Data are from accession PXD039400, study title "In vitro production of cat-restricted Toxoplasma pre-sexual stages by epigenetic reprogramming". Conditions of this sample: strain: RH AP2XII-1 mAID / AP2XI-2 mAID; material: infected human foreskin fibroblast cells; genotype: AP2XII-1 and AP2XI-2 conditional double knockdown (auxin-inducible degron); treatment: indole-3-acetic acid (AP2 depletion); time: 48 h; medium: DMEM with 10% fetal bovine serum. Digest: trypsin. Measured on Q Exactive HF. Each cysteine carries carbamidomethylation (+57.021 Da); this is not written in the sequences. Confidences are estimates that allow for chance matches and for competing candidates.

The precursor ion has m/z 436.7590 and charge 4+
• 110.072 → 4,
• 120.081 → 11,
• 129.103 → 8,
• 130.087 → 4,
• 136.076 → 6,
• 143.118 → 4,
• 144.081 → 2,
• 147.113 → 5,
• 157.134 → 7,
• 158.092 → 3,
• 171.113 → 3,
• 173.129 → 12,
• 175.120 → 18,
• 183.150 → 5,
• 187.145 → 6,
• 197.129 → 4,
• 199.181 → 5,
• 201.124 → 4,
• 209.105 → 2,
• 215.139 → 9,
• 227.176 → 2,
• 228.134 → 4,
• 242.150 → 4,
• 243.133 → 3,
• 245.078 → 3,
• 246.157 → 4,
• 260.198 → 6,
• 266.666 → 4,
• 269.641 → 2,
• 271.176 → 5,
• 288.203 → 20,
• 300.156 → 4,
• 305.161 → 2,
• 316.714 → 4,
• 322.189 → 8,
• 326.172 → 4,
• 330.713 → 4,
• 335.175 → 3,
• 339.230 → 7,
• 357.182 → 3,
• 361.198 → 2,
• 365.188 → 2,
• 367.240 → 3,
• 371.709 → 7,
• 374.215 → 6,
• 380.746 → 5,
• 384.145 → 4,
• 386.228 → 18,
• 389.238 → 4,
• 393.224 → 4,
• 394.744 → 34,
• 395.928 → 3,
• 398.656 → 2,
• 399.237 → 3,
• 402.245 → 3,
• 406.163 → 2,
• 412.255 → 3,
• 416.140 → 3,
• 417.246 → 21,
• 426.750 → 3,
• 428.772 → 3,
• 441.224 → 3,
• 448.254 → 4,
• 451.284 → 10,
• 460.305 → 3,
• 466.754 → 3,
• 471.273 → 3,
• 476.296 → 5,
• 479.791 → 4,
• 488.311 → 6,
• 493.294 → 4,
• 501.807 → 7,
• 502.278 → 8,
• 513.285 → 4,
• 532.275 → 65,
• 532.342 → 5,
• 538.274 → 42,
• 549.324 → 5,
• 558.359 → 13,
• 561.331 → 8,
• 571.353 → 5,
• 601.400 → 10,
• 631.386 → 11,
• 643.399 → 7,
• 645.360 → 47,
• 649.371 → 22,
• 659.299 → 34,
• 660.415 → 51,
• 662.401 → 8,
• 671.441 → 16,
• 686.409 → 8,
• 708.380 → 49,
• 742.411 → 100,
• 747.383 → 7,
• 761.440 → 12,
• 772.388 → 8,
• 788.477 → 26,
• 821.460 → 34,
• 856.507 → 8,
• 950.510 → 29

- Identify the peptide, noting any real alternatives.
  KPIHALQLTPLDEIR [0.99]

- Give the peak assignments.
  immonium H at 110.07, y1-17 at 158.09, y1 at 175.12, LT-28 internal at 187.15, LT-18 internal at 197.13, HA internal at 209.11, LT internal at 215.14, EI internal at 243.13, DE internal at 245.08, y2-17 at 271.18, y2 at 288.20, IHA internal at 322.19, PLD internal at 326.17, b6^2 at 330.71, y6^2 at 371.71, b7-17^2 at 386.23, b7^2 at 394.74, y3-18 at 399.24, y3 at 417.25, b8^2 at 451.28, b4 at 476.30, b9-17^2 at 493.29, b9^2 at 501.81, y4 at 532.28, b6-17 at 643.40, y5 at 645.36, b6 at 660.42, y6 at 742.41, b7 at 788.48
Probably co-isolated: ALGLELGLPHER (3+, m/z 435.58): b3 at 242.15, y3 at 441.22, y4 at 538.27, y6 at 708.38, y7 at 821.46, y8 at 950.51